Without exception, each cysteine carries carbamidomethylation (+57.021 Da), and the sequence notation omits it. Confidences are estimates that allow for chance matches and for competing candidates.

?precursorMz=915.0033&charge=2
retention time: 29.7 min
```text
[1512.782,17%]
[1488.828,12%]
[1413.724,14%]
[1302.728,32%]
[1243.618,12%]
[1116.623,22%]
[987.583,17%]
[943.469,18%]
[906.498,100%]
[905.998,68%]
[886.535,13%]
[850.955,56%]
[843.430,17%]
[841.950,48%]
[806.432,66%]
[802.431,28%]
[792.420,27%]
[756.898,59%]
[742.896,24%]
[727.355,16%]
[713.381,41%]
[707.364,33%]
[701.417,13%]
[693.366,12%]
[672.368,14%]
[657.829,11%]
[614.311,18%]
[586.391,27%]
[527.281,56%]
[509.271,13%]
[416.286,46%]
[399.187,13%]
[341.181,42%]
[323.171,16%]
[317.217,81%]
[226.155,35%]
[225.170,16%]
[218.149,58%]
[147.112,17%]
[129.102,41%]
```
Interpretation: KPDSVSVETGKDAVVVAK [near certain, 99%]
Calculated mass: 1827.9942 Da | Precursor mass error: -1.2 ppm | Matched intensity: 90% | Cleavages seen: 15 of 17 | Neutral mass: 1827.992 Da | Stretches of unproven order: S4-V5, G10-K11
Fragment ions: 129.10 (y1-H2O); 147.11 (y1); 218.15 (y2); 226.16 (b2); 317.22 (y3); 323.17 (b3-H2O); 341.18 (b3); 399.19 (int(PDSV)); 416.29 (y4); 509.27 (b5-H2O); 527.28 (b5); 586.39 (y6); 614.31 (b6); 657.83 (b13 2+); 701.42 (y7); 707.36 (b14 2+); 713.38 (b7); 756.90 (b15 2+); 802.43 (y16 2+); 806.43 (b16 2+); 841.95 (b17 2+); 850.96 (y17 2+); 886.54 (y9); 906.00 (p-H2O 2+); 906.50 (p-NH3 2+); 943.47 (b9); 987.58 (y10); 1116.62 (y11); 1243.62 (b12); 1302.73 (y13); 1413.72 (b14); 1488.83 (y15); 1512.78 (b15)

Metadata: Biological source: Homo sapiens. Recorded for this sample: method: strong cation exchange fractionation; extract: strong cation exchange peptide fraction; fraction: SCX fraction 4. Cleavage enzyme: trypsin. Method used for fragmentation: HCD.